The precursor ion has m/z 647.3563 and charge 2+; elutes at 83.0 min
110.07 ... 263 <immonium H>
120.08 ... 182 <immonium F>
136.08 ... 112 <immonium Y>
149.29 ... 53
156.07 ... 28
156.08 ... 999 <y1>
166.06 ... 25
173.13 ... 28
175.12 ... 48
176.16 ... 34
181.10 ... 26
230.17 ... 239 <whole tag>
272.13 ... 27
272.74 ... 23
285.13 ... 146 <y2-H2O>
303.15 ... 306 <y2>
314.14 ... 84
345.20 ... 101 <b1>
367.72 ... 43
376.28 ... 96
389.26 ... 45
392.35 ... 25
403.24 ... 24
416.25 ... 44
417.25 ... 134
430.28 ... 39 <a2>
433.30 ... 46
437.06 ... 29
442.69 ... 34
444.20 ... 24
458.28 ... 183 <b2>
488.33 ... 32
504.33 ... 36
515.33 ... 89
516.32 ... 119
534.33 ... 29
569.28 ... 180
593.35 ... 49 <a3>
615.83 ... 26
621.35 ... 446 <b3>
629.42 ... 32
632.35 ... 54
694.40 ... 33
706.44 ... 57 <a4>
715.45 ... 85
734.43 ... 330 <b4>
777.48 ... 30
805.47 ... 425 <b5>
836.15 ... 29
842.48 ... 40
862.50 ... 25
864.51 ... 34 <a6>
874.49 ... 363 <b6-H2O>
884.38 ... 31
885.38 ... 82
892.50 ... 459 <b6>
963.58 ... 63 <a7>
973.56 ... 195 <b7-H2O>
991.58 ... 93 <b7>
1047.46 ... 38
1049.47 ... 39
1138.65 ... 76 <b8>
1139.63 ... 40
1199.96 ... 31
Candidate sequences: {"[TMT6plex]-DLYLASVFH": "99%"}
Modifications: a TMT 6/10/11-plex tag on the N-terminus | Monoisotopic mass: 1292.6968 Da | Intensity explained: 72% | Bond coverage: 8 of 8 | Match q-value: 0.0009 | Termini: one end was not made by the enzyme | Residues whose order the peaks leave open: none

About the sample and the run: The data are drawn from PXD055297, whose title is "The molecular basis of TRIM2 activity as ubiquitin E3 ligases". Species listed for the study: Homo sapiens and Mus musculus. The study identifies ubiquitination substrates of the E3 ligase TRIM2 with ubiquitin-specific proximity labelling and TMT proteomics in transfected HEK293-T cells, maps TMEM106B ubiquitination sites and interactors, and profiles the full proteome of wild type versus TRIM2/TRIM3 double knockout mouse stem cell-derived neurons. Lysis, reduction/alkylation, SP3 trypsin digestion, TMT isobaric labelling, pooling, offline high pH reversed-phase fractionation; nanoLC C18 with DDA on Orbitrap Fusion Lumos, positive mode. Recorded for this sample: method: TMT isobaric labelling, high pH reversed-phase fractionation, nanoLC-MS/MS DDA; fraction: fraction 3. The sample was digested using trypsin. Frag. method: HCD.